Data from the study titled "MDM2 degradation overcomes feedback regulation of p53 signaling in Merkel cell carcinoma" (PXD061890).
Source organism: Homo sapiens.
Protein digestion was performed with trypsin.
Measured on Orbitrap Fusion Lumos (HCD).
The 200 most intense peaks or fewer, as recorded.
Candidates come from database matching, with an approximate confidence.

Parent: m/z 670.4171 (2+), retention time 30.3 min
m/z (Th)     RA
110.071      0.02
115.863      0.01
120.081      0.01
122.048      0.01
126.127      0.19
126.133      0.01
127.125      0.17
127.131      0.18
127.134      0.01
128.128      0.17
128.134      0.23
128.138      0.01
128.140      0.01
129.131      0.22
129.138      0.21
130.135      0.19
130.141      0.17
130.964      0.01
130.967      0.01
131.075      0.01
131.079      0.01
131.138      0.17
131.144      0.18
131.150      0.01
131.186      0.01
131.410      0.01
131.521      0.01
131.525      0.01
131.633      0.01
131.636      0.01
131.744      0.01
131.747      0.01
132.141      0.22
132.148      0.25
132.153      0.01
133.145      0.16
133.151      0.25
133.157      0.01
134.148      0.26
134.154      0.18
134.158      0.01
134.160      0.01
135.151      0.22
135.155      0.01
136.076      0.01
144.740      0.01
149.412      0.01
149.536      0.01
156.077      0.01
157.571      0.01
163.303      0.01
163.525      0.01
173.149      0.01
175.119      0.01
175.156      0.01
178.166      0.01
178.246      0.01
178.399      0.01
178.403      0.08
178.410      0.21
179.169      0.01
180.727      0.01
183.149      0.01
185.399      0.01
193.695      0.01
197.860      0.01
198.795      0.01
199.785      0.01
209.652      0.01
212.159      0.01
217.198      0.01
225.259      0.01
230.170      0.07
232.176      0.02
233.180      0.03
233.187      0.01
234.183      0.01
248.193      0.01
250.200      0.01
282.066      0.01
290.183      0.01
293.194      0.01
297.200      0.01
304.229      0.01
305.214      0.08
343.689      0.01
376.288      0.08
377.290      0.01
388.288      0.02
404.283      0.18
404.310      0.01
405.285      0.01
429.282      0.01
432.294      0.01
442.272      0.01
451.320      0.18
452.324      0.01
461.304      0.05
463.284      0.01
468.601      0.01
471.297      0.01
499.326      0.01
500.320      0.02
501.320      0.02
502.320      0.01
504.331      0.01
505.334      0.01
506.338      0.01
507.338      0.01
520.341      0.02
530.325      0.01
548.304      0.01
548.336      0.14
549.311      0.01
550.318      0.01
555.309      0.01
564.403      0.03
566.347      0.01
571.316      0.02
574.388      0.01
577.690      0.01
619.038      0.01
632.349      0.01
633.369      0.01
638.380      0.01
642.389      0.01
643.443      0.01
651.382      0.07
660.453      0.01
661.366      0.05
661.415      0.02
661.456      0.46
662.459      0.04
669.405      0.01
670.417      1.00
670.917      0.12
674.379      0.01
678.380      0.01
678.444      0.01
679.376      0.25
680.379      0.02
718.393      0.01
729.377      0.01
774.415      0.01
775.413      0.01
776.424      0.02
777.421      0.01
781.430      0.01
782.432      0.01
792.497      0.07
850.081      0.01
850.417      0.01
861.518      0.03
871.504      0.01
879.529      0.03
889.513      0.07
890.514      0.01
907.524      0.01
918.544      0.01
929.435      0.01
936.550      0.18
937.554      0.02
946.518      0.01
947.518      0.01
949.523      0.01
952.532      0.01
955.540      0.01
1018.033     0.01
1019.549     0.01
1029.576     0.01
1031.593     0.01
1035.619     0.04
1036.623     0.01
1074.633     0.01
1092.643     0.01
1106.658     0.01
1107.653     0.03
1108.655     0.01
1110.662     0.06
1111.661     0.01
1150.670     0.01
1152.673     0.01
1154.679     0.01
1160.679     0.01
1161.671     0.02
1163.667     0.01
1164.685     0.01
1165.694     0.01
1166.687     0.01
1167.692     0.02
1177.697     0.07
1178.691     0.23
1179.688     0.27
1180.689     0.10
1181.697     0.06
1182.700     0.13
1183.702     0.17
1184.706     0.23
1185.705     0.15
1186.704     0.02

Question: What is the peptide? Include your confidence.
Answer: [+304.2071]-VGSMPLK[+304.2071]
Estimated probability: 99%

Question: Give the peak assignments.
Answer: 126.127 reporter, 126.133 reporter, 127.125 reporter, 127.131 reporter, 127.134 reporter, 128.128 reporter, 128.134 reporter, 128.138 reporter, 128.140 reporter, 129.131 reporter, 129.138 reporter, 130.135 reporter, 130.141 reporter, 131.138 reporter, 131.144 reporter, 131.150 reporter, 132.141 reporter, 132.148 reporter, 132.153 reporter, 133.145 reporter, 133.151 reporter, 133.157 reporter, 134.148 reporter, 134.154 reporter, 134.158 reporter, 134.160 reporter, 135.151 reporter, 135.155 reporter, 305.214 intact tag, 376.288 a1, 377.290 a1 iso1, 404.283 b1, 405.285 b1 iso1, 451.320 y1, 452.324 y1 iso1, 461.304 b2, 520.341 a3, 530.325 b3-H2O, 548.336 b3, 564.403 y2, 643.443 y3-H2O, 651.382 a4, 661.366 b4-H2O, 661.415 precursor-H2O^2, 661.456 y3, 662.459 y3 iso1, 670.417 precursor^2, 670.917 precursor^2 iso1, 679.376 b4, 680.379 b4 iso1, 776.424 b5, 777.421 b5 iso1, 792.497 y4, 861.518 y5-H2O, 871.504 b6-H2O, 879.529 y5, 889.513 b6, 890.514 b6 iso1, 918.544 y6-H2O, 936.550 y6, 937.554 y6 iso1

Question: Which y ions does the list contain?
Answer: y1, y2, y3, y4, y5 and y6.